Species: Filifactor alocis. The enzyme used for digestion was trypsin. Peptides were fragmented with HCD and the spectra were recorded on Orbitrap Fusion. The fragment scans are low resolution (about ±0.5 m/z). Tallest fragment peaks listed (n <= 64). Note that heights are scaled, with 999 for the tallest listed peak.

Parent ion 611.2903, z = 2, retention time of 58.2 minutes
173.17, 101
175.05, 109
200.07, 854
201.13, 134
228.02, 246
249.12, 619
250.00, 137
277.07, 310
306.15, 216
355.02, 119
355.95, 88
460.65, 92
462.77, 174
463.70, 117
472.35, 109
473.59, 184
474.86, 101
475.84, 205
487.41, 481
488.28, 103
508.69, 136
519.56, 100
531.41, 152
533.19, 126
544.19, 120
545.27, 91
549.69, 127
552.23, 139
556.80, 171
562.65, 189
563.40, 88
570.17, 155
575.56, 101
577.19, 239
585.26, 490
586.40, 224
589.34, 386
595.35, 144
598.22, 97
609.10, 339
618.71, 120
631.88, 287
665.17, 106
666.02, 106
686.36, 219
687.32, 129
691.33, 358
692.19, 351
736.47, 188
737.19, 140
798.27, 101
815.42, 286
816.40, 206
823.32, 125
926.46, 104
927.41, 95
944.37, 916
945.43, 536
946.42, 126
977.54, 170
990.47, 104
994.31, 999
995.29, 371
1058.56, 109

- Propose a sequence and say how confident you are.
  NIGNSALMDMR
Confidence: confident, 99%
Competing matches: none

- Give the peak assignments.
  y1 = 175.05 | a2 = 200.07 | b2 = 228.02 | y2 = 306.15 | y4 = 552.23 | y5 = 665.17 | y6 = 736.47 | y7 = 823.32 | y9 = 994.31 | y9 M+1 = 995.29

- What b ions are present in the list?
  b2.